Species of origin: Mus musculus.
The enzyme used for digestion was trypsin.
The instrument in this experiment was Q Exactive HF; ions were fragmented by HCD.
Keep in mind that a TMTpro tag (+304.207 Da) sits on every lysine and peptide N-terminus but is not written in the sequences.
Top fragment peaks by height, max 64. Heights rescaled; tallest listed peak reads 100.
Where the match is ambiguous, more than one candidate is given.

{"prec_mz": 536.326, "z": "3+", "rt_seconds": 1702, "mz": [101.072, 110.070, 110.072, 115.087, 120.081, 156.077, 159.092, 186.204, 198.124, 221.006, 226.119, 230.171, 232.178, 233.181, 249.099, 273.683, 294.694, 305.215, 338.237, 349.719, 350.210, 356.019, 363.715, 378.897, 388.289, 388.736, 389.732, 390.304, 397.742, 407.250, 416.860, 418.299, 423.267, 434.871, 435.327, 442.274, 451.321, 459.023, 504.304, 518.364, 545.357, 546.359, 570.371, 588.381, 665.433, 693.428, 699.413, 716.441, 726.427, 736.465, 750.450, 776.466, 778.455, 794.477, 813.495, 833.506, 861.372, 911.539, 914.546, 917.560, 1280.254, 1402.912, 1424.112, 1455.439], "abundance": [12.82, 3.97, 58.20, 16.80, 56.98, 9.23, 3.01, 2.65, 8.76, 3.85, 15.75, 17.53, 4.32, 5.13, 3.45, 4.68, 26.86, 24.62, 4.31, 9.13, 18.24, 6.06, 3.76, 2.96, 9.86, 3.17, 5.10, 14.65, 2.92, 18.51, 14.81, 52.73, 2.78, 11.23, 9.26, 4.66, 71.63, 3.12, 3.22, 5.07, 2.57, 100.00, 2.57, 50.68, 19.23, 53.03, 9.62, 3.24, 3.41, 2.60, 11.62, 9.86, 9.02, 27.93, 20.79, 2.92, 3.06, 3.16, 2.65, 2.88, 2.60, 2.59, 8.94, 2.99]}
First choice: LQFTPQHK
Reliability: 0.99
Modifications: only the fixed ones | Calculated mass: 1605.9488 Da | Cleavages seen: 7 of 7 | Protein match: Fermitin family homolog 2 (Fermt2, Q8CIB5) | Residues: 90-97 | Neutral mass: 1605.956 Da
Annotated peaks: b2 (546.359), y1 (451.321), imm. H (110.072), imm. F (120.081), b3 (693.428), b1 (418.299), y2 (588.381), b4 (794.477), y2^2+ (294.694), intact tag (305.215), y4 (813.495), a3 (665.433), y4^2+ (407.250), y3-NH3^2+ (350.210), internal PQ (226.119), a1 (390.304), imm. Q (101.072), b4-H2O (776.466), y3-NH3 (699.413), internal PQ-CO (198.124), a2 (518.364), y3 (716.441), y5 (914.546), y2-H2O (570.371)